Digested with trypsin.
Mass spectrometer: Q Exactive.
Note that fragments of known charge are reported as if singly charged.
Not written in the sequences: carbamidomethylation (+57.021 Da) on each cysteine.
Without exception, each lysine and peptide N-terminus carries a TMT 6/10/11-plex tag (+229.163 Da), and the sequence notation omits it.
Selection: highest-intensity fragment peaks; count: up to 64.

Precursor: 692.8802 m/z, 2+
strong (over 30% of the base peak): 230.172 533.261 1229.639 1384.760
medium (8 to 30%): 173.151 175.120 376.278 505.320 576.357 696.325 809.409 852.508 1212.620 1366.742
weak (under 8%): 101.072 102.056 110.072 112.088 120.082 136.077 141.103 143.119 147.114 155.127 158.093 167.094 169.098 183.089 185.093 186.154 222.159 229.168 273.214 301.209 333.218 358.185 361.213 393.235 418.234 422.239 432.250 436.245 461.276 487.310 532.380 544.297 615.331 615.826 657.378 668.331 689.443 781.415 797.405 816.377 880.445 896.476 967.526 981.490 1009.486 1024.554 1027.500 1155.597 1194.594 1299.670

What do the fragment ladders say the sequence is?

The precursor sits at m/z 692.8802 with charge 2+, so the neutral mass is 1383.746 Da.

y ladder from the C-terminus, baseline water + proton = 19.018:
y1 376.278: +357.260 = K(+229.16)
y2 505.320: +129.042 = E
y3 576.357: +71.037 = A
y4 689.443: +113.086 = L/I
y5 852.508: +163.065 = Y
y6 967.526: +115.018 = D
y7 1024.554: +57.028 = G
Remaining mass between the last y ion and MH+: 360.20 = M with the terminal +229.16

The b series goes from the N-terminus, and its starting value is a proton (1.007):
b1 361.213: +360.206 = M with the terminal +229.16
b2 418.234: +57.021 = G
b3 533.261: +115.027 = D
b4 696.325: +163.064 = Y
b5 809.409: +113.084 = L/I
b6 880.445: +71.036 = A
b7 1009.486: +129.041 = E
End of the b ladder to MH+ - H2O: 357.26 = K(+229.16)

Result: MGDYLAEK, 1383.747 Da (calculated). Telling L from I takes more than these masses.

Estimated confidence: 99%
Fragment annotation: {"102.056": "immonium E", "136.077": "immonium Y", "230.172": "whole tag", "333.218": "a1", "361.213": "b1", "376.278": "y1", "418.234": "b2", "487.310": "y2-H2O", "505.320": "y2", "533.261": "b3", "576.357": "y3", "668.331": "a4", "689.443": "y4", "696.325": "b4", "781.415": "a5", "809.409": "b5", "852.508": "y5", "880.445": "b6", "967.526": "y6", "981.490": "a7", "1009.486": "b7", "1024.554": "y7", "1384.760": "precursor"}